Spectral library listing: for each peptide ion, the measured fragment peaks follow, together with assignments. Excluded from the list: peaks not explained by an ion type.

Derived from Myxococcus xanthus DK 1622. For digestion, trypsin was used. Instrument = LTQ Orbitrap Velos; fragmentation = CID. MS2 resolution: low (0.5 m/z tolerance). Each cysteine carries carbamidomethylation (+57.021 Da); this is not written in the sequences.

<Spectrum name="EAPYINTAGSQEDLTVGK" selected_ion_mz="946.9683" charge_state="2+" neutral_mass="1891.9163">
<mz>574.22 761.27 771.28 789.51 842.53 843.55 847.20 860.54 976.60 1033.48 1034.55 1104.58 1105.68 1205.79 1319.65 1320.63 1432.89 1689.94</mz>
<height>0.09 0.09 0.08 0.06 0.09 0.09 1.00 0.07 0.10 0.42 0.20 0.19 0.10 0.13 0.32 0.21 0.07 0.08</height>
<ion>"b5" "y7" "b7-18" "b7" "b8-18" "b8-17" "y16(2+)" "b8" "y9" "y10" "y10+i" "y11" "y11+i" "y12" "y13" "y13+i" "y14" "b16"</ion>
</Spectrum>
How sure: very high, 99%